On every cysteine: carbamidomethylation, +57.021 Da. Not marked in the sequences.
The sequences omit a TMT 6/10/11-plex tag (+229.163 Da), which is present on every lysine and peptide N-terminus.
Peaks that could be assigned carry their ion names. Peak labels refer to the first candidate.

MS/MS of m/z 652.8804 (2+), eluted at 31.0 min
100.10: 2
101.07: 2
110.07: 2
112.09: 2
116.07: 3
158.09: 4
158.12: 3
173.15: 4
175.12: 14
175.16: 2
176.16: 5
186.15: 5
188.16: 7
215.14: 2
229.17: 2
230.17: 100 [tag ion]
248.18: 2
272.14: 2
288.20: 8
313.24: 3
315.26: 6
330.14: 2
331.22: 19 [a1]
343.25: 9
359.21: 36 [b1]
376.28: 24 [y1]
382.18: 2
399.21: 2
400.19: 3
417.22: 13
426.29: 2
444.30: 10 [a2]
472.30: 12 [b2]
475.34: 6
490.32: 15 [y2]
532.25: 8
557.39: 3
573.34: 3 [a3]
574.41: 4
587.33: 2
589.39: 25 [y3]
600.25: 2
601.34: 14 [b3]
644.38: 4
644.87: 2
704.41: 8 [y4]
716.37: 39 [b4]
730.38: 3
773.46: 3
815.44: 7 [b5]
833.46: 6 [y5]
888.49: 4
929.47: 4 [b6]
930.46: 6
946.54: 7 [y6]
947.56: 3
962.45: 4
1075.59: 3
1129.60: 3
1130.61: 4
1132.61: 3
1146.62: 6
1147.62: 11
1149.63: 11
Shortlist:
1. ELEDVNK (0.99)
Chemical formula: C51[13C]8H99N11[15N]2O19; Monoisotopic mass: 1303.7389 Da; Share of listed intensity explained: 61%; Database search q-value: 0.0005; Protein: 3',5'-cyclic-AMP phosphodiesterase 4D (Pde4d, Q01063); Protein positions: 336-342; Organism: Mus musculus; Observed mass: 1303.746 Da; Residues whose order the peaks leave open: none

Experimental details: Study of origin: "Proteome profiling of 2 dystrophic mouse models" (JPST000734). The sample comes from Mus musculus. Digestion of the proteins employed trypsin. The spectra come from Q Exactive, and fragmentation was by HCD.